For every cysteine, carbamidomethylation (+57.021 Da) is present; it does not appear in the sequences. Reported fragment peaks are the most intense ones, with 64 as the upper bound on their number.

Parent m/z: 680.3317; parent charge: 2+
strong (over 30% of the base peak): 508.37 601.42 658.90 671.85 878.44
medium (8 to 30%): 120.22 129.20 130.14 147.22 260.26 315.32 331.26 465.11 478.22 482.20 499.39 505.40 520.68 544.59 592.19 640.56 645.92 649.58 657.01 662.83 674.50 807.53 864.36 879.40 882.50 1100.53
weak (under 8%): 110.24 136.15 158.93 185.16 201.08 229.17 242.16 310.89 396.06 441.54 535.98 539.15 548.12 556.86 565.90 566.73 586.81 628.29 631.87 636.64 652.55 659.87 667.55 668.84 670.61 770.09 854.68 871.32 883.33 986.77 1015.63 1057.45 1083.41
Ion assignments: 147.22 is y1; 260.26 is y2; 331.26 is y3; 478.22 is y4; 807.53 is y7; 878.44 is y8; 1015.63 is y9; 508.37 is y9++; 565.90 is y10++; 601.42 is y11++; 482.20 is b4; 882.50 is b8; 1100.53 is b10; 129.20 is y1-H2O; 242.16 is y2-H2O; 499.39 is y9-H2O++; 556.86 is y10-H2O++; 864.36 is b8-H2O; 110.24 is H immonium; 120.22 is F immonium; 879.40 is y8 isotope; 883.33 is b8 isotope
Best hit: (+43.01)-DADHAESLFALK
Match confidence: moderate, 80%
Observed mass: 1358.649 Da

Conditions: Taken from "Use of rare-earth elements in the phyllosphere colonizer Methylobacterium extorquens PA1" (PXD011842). The sample was taken from Methylorubrum extorquens PA1. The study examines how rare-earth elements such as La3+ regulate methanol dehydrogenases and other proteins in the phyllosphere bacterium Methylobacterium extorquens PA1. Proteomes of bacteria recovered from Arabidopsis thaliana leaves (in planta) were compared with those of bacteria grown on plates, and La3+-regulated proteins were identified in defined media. Sample details: strain: PA1; material: bacterial cells; setting: in planta (Arabidopsis thaliana phyllosphere). Digestion of the proteins employed trypsin. Measured on Orbitrap Fusion (HCD). Fragment tolerance: 0.5 m/z.